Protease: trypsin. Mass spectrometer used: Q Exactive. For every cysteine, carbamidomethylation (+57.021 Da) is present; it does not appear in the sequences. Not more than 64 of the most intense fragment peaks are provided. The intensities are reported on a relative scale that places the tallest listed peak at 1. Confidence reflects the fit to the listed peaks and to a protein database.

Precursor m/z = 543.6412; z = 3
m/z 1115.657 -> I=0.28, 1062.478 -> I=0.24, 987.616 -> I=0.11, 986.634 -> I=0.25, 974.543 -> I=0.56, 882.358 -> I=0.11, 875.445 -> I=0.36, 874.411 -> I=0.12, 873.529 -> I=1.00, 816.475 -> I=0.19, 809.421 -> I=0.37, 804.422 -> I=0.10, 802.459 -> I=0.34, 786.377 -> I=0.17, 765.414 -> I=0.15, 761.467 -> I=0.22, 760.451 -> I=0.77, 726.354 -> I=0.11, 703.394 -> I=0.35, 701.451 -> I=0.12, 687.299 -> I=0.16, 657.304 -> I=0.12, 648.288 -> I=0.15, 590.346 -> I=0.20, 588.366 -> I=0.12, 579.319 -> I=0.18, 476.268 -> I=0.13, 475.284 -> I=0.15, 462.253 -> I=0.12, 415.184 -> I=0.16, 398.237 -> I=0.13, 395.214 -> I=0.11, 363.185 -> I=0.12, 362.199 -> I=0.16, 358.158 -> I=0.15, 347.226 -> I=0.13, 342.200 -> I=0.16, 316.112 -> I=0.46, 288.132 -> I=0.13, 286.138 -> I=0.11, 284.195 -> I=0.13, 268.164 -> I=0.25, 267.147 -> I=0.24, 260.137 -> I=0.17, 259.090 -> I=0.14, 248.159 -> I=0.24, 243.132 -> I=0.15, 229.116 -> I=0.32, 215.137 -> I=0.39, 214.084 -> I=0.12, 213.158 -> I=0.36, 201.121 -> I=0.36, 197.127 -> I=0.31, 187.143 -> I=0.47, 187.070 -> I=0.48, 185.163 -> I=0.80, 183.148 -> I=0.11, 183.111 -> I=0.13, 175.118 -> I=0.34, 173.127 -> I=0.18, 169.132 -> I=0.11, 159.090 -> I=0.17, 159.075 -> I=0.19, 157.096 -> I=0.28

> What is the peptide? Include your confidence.
VGEEVEIIGIKDTVK (confidence 99%)

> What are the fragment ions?
b2+ (157.096), int. IIG (284.195), b3+ (286.138), int. GEE (316.112), int. VEI (342.200), y3+ (347.226), int. EEV (358.158), b4+ (415.184), y4+ (462.253), y5+ (590.346), y7+ (760.451), y14++ (765.414), y8+ (873.529), y10+ (1115.657)

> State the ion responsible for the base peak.
That's y8+ at m/z 873.529, in other words the last 8 residues (IGIKDTVK), charge 1+.

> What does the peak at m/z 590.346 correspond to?
Peak m/z 590.346 -> y5+: the last 5 residues (KDTVK), charge 1+.

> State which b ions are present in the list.
b2, b3 and b4.